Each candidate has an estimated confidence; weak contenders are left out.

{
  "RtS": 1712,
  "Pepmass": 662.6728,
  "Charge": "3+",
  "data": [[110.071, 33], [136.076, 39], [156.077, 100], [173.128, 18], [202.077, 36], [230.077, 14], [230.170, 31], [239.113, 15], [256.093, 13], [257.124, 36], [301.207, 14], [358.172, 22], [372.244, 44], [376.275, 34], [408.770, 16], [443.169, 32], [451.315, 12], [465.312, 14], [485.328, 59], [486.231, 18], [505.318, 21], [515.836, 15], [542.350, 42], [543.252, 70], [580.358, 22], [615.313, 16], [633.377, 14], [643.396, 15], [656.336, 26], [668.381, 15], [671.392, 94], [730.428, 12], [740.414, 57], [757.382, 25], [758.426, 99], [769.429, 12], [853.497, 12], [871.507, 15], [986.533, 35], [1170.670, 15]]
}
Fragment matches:
110.071  Imm-H
156.077  y(1)
230.077  int(DN)
230.170  whole tag
239.113  y(2)-H2O
257.124  y(2)
301.207  b(1)
358.172  y(3)
372.244  b(2)
485.328  b(3)
486.231  y(5)
542.350  b(4)
543.252  y(6)
643.396  a(5)
656.336  y(7)
671.392  b(5)
730.428  a(6)
740.414  b(6)-H2O
757.382  y(8)
758.426  b(6)
853.497  b(7)-H2O
871.507  b(7)
986.533  b(8)
Candidate peptides:
- [+229.1629]-AAIGESIDNETLGGATTH, probability 0.99
Monoisotopic mass: 1984.9905 Da
Mass error: +3.1 ppm
Intensity explained: 72%
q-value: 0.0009
Precursor neutral mass: 1984.997 Da
Cleavage: one end was not made by the enzyme
Residues whose order the peaks leave open: N9-E10, G14-A15

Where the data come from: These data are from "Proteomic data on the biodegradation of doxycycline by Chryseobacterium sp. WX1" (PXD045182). Species of origin: Chryseobacterium sp. P567. Sample conditions: strain: WX1; material: cells; time: 24 h; medium: doxycycline degradation medium. The proteins had been digested by trypsin. Setup: Orbitrap Exploris 480, HCD.